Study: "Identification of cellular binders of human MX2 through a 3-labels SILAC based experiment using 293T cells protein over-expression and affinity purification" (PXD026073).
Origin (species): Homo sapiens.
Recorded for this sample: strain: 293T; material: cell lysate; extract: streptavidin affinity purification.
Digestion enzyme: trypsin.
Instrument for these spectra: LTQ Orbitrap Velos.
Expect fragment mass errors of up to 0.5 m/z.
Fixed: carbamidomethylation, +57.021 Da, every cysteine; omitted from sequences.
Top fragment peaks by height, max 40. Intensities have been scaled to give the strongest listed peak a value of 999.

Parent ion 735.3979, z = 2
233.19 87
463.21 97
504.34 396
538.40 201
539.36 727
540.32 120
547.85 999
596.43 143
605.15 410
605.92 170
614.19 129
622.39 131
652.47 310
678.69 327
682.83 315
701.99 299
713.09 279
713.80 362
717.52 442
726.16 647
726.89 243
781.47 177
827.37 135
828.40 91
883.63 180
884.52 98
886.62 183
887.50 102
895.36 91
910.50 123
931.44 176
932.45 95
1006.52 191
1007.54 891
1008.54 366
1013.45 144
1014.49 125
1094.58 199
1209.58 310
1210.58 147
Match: IFDSPEELPK(+4)ER(+6) (0.99)
Mods: a SILAC label on K10 and a heavy SILAC label on R12; Chemical formula: C59[13C]6H98[2H]4N16O22; Calculated monoisotopic mass: 1468.7807 Da; Precursor mass error: +0.4 ppm; Intensity explained: 63%; Bond coverage: 8 of 11; Source protein: Nuclear pore complex protein Nup214 (NUP214, P35658); Position in protein: 27-38; Protein's organism: Homo sapiens; Neutral mass: 1468.781 Da; Residues the ladder does not order: P9-R12
Fragment annotation: 233.19 a2, 463.21 b4, 504.34 y8++, 539.36 y4, 540.32 y4 isotope, 547.85 y9++, 596.43 y10-H2O++, 605.15 y10++, 652.47 y5, 678.69 y11++, 726.16 precursor-H2O++, 781.47 y6, 910.50 y7, 931.44 b8, 932.45 b8 isotope, 1007.54 y8, 1008.54 y8 isotope, 1094.58 y9, 1209.58 y10, 1210.58 y10 isotope